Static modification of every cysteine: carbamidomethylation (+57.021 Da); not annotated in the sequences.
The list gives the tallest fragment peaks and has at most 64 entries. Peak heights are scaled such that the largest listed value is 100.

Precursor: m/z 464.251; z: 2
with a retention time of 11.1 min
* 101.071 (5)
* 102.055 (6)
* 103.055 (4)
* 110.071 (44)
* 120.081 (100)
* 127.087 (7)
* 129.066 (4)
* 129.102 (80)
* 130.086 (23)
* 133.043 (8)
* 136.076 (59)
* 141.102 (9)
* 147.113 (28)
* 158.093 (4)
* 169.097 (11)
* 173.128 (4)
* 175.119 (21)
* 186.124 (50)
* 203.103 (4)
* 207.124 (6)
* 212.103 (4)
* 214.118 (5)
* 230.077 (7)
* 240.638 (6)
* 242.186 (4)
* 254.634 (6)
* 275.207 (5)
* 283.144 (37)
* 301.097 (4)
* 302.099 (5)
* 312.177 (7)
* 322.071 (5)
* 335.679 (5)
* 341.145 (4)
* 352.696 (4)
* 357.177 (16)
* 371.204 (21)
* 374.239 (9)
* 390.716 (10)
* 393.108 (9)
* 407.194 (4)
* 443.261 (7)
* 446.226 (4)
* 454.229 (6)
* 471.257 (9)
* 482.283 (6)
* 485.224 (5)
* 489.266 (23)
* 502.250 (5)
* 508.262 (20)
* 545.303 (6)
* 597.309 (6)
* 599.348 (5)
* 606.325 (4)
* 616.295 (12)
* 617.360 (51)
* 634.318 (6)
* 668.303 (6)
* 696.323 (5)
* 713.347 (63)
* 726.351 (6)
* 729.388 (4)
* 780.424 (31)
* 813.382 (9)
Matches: {"FYKDNIK": "very strong"}
Modifications: none; Elemental formula: C44H66N10O12; Intensity explained: 51%; Protein match: Methylmalonyl-CoA mutase, mitochondrial (MMUT, P22033); Protein positions: 122-128; Neutral mass: 926.487 Da
Assignments: 120.081 is Imm-F; 129.102 is y1-18; 130.086 is y1-17; 136.076 is Imm-Y; 147.113 is y1; 230.077 is internal DN; 242.186 is y2-18; 283.144 is a2; 374.239 is y3; 390.716 is y6(2+); 407.194 is internal YKD; 471.257 is y4-18; 489.266 is y4; 599.348 is y5-18; 617.360 is y5; 668.303 is b5; 780.424 is y6

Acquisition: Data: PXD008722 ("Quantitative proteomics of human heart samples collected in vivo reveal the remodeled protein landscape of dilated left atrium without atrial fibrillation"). Sample: Homo sapiens. Recorded for this sample: material: right atrium biopsy; clinical group: mitral valve regurgitation; fraction: 9. Digestion protease: trypsin. Setup: Q Exactive, HCD.